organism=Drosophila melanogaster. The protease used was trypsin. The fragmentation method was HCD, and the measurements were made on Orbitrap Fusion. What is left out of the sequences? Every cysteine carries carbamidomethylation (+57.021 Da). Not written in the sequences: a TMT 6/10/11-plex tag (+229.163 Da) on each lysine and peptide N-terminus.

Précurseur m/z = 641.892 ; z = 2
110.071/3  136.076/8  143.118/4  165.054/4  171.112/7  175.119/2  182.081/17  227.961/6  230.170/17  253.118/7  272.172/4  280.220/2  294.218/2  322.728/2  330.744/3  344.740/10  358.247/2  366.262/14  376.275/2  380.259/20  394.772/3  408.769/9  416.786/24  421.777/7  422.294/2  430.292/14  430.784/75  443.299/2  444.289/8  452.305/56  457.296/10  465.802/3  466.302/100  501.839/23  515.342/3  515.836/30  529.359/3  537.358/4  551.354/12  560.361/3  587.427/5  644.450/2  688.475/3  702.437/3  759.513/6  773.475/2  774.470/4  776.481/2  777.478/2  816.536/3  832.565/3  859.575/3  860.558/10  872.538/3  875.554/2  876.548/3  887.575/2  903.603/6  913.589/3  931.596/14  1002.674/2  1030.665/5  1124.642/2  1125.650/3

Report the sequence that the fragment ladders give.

From precursor m/z 641.892 and charge 2+, the neutral mass comes to 1281.769 Da.

Series: b; read from: N-terminus; start: a proton (1.007):
b1 587.427: +586.420 = K(+229.16) with the terminal +229.16
b2 688.475: +101.048 = T
b3 759.513: +71.038 = A
b4 860.558: +101.045 = T
b5 931.596: +71.038 = A
b6 1030.665: +99.069 = V
Beyond the last b ion, up to the whole peptide (MH+, less water): 234.10 = a mass that would fit A + Y, or F + S, or H + P

Reading, N- to C-terminus: KTATAV[gap 234.10] (unresolved stretches are given as masses).

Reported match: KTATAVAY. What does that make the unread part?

The gap of 234.10 is AY, calculated 234.100.
Calculated mass 1281.770 Da; observed 1281.769 Da.

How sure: 0.99
What each peak is: y1 182.081, y2 253.118, b1 587.427, b2 688.475, b3 759.513, b4 860.558, b4++ 430.784, b5 931.596, b5++ 466.302, b6 1030.665, b6++ 515.836, b7++ 551.354, b4-H2O++ 421.777, b5-H2O 913.589, b5-H2O++ 457.296, a4 832.565, a5 903.603, a6 1002.674, internal AV-CO 143.118, internal AV 171.112, Imm-Y 136.076, intact tag 230.170